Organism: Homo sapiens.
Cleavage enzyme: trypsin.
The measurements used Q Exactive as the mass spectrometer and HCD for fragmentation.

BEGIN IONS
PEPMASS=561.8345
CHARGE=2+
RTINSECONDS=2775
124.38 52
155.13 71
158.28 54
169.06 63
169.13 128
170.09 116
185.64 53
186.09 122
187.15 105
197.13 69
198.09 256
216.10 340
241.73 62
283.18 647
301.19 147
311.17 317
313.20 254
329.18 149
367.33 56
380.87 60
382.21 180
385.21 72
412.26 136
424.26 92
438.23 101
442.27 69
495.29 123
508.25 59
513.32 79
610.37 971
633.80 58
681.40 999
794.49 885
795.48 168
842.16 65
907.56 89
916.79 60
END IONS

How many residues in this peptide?
12 residues long.

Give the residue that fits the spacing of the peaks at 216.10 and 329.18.
Observed difference: 113.08. Matching residue: leucine or isoleucine (L/I). Residue mass: 113.08.

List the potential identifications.
GGTILAPTVSAK[Label:13C(6)15N(2)] (99%)

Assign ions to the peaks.
  155.13 y1
  313.20 y3
  412.26 y4
  513.32 y5
  610.37 y6
  681.40 y7
  794.49 y8
  907.56 y9
  216.10 b3
  329.18 b4
  442.27 b5
  198.09 b3-H2O
  311.17 b4-H2O
  424.26 b5-H2O
  495.29 b6-H2O
  301.19 a4
  385.21 PTVS internal

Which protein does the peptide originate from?
Probable ATP-dependent RNA helicase DDX46 (DDX46, Q7L014), residues 883 to 894.

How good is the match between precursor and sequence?
theoretical_mz=561.8341; error=+0.8 ppm.

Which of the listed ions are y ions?
y1, y3, y4, y5, y6, y7, y8 and y9.